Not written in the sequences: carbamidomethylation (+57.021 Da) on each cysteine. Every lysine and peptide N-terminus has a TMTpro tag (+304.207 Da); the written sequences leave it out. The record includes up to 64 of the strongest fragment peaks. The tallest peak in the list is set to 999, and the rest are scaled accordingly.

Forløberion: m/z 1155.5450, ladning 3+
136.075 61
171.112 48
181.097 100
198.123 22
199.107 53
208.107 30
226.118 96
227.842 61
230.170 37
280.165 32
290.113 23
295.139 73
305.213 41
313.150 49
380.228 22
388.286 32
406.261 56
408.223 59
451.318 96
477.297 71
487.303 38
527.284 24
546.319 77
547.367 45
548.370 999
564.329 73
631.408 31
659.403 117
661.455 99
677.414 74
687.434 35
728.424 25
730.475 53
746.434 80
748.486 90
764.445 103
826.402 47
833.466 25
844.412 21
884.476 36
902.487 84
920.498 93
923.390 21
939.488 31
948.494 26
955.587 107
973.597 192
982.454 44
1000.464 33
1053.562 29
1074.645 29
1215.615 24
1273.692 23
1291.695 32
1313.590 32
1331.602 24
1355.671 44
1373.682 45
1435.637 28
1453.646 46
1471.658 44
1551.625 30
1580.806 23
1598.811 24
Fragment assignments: y1+ +K (451.32) | y2+ +P (548.37) | y3+ +L (661.46) | y4+ +S (748.49) | y6+ +PQ (973.60) | y6++ (487.30) | y7+ +T (1074.65) | y9+ +GC (1291.70) | y12+ +GSY (1598.81) | y15++ +PTV (948.49) | b1+ +T (406.26) | b2+ +A (477.30) | b3+ +S (564.33) | b4+ +I (677.41) | b5+ +S (764.45) | b10+ (1331.60) | y4-H2O+ (730.48) | y6-H2O+ (955.59) | y9-H2O+ (1273.69) | y12-H2O+ (1580.81) | y15-H2O++ (939.49) | b3-H2O+ (546.32) | b4-H2O+ (659.40) | b5-H2O+ (746.43) | b6-H2O+ (833.47) | b7-H3PO4+ (920.50) | b7-H2O+ (1000.46) | b10-H2O+ (1313.59) | b12-H3PO4+ (1471.66) | b12-H2O+ (1551.63) | int(PT-CO) (171.11) | int(PT-H2O) (181.10) | int(PQ-CO) (198.12) | int(PT) (199.11) | int(PQ) (226.12) | int(PQS-H2O) (295.14) | int(PQS) (313.15) | immonium Y (136.08) | tag ion (305.21)
Plausible peptides:
1. TASISSS[Phospho]PSEGT[Phospho]PTVGSYGCTPQSLPK, 35%
2. TASIS[Phospho]SSPSEGT[Phospho]PTVGSYGCTPQSLPK, 20%
3. TASISS[Phospho]SPSEGT[Phospho]PTVGSYGCTPQSLPK, 15%
4. TASISSS[Phospho]PS[Phospho]EGTPTVGSYGCTPQSLPK, 10%

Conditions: The sample derives from Homo sapiens. Sample details: method: TMTpro 18-plex, Orbitrap HCD MS2. Cleavage enzyme: trypsin. Acquired with HCD fragmentation.